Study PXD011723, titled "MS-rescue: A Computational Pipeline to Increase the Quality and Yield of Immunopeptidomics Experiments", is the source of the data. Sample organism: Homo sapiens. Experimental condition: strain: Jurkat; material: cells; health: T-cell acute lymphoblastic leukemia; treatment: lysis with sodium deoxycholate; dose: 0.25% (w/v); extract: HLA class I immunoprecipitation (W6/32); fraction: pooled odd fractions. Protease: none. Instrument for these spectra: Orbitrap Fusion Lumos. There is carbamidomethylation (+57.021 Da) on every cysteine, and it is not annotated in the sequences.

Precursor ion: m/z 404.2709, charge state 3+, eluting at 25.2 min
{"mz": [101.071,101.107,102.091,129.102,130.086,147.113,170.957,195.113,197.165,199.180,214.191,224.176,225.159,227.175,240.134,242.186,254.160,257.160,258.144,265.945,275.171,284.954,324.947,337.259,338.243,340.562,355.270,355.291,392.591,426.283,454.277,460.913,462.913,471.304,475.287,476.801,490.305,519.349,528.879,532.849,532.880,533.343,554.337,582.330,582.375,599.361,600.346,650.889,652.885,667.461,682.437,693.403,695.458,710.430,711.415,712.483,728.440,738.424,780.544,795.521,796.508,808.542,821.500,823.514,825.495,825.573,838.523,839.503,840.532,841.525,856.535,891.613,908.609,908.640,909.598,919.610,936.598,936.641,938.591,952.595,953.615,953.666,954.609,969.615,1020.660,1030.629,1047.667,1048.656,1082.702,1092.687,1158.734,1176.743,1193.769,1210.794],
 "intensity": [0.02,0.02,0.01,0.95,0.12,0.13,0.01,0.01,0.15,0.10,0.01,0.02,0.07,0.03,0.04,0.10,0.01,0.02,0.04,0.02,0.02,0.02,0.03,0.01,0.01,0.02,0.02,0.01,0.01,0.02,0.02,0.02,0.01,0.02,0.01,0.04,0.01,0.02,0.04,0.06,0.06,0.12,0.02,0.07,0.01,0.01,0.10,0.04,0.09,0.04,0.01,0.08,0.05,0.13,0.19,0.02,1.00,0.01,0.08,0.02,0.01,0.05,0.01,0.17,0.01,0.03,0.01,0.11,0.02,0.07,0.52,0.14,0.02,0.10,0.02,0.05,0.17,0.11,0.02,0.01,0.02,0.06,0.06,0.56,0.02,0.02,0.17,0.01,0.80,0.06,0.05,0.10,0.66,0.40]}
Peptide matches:
* KLLKPRSIQK, 99%
Modified residues: none | Theoretical neutral mass: 1209.7921 Da | Precursor mass error: -1.0 ppm | Explained intensity: 67% | Bonds covered: 7 of 9 | Observed mass: 1209.791 Da
Fragment assignments: [(101.071, "imm(Q)"), (101.107, "a1+"), (129.102, "y1-H2O+"), (130.086, "y1-NH3+"), (147.113, "y1+"), (199.180, "internal LL-CO"), (214.191, "a2+"), (224.176, "b2-H2O+"), (225.159, "b2-NH3+"), (227.175, "internal LL"), (242.186, "b2+"), (254.160, "internal PR"), (257.160, "y2-H2O+"), (258.144, "y2-NH3+"), (275.171, "y2+"), (337.259, "b3-H2O+"), (338.243, "b3-NH3+"), (355.270, "b3+"), (454.277, "internal PRSI"), (475.287, "y4+"), (476.801, "y8-NH3++"), (532.849, "b9++"), (533.343, "y9-NH3++"), (710.430, "y6-H2O+"), (711.415, "y6-NH3+"), (728.440, "y6+"), (838.523, "y7-H2O+"), (839.503, "y7-NH3+"), (856.535, "y7+"), (908.640, "a8+"), (919.610, "b8-NH3+"), (936.641, "b8+"), (952.595, "y8-NH3+"), (969.615, "y8+"), (1047.667, "b9-NH3+"), (1082.702, "y9+"), (1210.794, "precursor+")]